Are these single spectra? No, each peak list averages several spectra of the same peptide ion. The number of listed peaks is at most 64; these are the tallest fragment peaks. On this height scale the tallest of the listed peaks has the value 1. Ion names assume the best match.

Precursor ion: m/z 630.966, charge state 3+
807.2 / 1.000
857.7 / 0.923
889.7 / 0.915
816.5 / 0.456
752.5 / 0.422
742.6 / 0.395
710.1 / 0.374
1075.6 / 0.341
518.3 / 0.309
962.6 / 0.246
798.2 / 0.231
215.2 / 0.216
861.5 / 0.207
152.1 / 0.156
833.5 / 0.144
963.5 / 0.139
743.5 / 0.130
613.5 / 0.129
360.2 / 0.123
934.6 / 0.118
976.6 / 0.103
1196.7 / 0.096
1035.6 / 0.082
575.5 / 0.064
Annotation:
y6++	360.2
y7+ +P	816.5
y12++	710.1
b2+ +LT	215.2
b8+	976.6
b9+ +V	1075.6
a7+	861.5
y15++ or b7+	889.7
Candidate peptides:
* LTEEYRPSVPHC[Carbamidomethyl]GAM[Oxidation]K	0.90
Modified residues: carbamidomethylation on C12 and oxidation on M15; Calculated mass: 1889.8764 Da; Explained intensity: 37%; Backbone bonds with an ion: 5 of 15

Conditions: This one is from Zea mays. MS/MS fragmentation: HCD. The fragment scans are low resolution (about ±0.5 m/z).